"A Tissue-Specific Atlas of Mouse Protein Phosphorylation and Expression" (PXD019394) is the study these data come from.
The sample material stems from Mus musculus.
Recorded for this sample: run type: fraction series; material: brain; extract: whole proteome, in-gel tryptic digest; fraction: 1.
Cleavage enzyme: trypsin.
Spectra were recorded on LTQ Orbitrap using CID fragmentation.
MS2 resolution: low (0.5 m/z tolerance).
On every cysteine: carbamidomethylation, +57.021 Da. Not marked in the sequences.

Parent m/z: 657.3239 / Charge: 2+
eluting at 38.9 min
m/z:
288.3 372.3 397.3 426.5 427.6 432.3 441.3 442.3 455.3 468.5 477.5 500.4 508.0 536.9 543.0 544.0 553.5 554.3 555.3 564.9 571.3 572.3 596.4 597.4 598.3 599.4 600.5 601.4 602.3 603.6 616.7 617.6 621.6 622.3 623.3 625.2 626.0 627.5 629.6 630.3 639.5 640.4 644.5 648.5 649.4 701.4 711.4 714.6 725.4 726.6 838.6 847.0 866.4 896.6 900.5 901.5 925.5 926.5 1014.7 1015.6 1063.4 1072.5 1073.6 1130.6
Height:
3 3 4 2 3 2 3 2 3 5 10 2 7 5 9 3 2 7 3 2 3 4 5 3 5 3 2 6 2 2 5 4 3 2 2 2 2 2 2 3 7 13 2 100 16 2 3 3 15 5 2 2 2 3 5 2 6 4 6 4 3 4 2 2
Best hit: QIM[Oxidation]SLEQAYSK (confident, 99%)
Monoisotopic mass: 1312.6333 Da; Backbone bonds with an ion: 6 of 10; Taxon: Mus musculus; Observed mass: 1312.633 Da
Fragment matches:
- y3, 397.3
- y4, 468.5
- y5, 596.4
- y6, 725.4
- y8, 925.5
- y9, 1072.5
- y9++, 536.9
- b3-NH3, 372.3
- b5-H2O, 571.3
- b5-NH3, 572.3
- b6-NH3, 701.4
- b8-NH3, 900.5
- parent-H2O++, 648.5
- y6 iso1, 726.6
- b8-NH3 iso1, 901.5
- y8 iso1, 926.5
- y9 iso1, 1073.6